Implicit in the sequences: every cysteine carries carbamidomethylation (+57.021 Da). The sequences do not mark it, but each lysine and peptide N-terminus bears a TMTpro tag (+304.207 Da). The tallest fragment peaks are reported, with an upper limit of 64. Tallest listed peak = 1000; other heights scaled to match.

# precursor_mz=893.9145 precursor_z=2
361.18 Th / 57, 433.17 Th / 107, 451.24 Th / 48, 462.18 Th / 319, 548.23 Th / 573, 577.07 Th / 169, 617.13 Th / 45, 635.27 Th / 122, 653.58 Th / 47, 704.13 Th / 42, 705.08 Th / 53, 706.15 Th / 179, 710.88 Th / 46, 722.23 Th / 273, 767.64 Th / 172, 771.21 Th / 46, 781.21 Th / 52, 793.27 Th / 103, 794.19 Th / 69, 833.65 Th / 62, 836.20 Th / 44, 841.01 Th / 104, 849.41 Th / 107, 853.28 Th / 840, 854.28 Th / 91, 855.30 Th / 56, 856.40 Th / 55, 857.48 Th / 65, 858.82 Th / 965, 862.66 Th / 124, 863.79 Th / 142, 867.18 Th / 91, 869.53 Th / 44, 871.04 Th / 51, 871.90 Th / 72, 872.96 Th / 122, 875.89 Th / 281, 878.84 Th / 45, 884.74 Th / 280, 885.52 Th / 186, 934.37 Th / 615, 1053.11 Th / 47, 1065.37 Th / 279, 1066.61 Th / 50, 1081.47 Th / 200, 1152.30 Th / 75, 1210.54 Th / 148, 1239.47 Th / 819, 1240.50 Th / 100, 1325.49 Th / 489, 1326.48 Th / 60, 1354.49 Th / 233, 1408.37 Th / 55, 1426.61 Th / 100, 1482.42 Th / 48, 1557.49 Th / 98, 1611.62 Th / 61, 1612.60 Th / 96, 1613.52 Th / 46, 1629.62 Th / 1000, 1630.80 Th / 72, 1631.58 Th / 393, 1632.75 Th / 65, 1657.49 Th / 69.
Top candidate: QDSSPDFEDTWR
Confidence: almost certain, 99%
Protein: Ubiquinone biosynthesis protein COQ9, mitochondrial (COQ9, O75208)
Peak identities: 361.18 y2, 462.18 y3, 706.15 y5, 853.28 y6, 1065.37 y8, 1152.30 y9, 1239.47 y10, 1354.49 y11, 433.17 b1, 548.23 b2, 635.27 b3, 722.23 b4, 934.37 b6, 1081.47 b7, 1210.54 b8, 1325.49 b9, 1426.61 b10, 1612.60 b11, 836.20 y6-NH3, 617.13 b3-H2O, 577.07 y4 or y9^2, 884.74 precursor-H2O^2, 854.28 y6 isotope, 1240.50 y10 isotope, 1326.48 b9 isotope, 1613.52 b11 isotope

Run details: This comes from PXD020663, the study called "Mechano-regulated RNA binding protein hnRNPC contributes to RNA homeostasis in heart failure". Sample species: Homo sapiens. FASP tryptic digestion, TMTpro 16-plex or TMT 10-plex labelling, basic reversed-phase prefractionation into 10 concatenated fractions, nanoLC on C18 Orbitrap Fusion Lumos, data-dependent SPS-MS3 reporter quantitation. Digestion enzyme: trypsin. Data were collected with CID fragmentation on Orbitrap Fusion Lumos. Fragment tolerance: 0.5 m/z.